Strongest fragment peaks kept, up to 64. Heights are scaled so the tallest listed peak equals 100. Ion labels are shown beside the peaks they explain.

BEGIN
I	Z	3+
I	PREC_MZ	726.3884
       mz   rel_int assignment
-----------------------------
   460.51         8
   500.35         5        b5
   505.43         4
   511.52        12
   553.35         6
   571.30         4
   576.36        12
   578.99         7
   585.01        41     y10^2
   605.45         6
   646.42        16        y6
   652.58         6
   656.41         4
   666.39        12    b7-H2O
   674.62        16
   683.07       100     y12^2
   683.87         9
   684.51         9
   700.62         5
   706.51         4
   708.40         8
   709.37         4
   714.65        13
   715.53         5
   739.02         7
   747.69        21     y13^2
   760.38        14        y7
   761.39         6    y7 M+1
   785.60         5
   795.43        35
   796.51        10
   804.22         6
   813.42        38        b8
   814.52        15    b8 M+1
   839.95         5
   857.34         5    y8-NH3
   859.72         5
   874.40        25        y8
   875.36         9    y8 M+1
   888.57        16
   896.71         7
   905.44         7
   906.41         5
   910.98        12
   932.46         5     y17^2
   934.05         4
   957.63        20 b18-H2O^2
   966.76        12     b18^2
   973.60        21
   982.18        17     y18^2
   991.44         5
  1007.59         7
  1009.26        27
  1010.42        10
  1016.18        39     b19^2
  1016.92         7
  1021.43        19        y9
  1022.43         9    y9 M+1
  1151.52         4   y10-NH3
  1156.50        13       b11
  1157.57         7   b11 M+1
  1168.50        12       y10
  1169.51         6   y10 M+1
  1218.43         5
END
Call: LTVADALEPVFFNNGETIVK [almost certain]
Calculated mass: 2176.1416 Da; Error: +0.8 ppm; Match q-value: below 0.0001; From protein: Cyclic nucleotide-binding domain-containing protein (BEMITA_LOCUS7585, A0A9P0G259); Location: 256-275; Protein's organism: Bemisia tabaci; Order not fixed by the main ion series: L1-T2, A4-D5, A6-L7, P9-V10, G15-I18

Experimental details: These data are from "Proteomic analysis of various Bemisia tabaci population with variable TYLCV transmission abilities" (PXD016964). In terms of species, the sample is from Bemisia tabaci. Conditions of this sample: material: whole adult insects; medium: cotton seedlings. Digestion enzyme: trypsin. The instrument was LTQ Orbitrap Velos. MS2 resolution: low (0.5 m/z tolerance).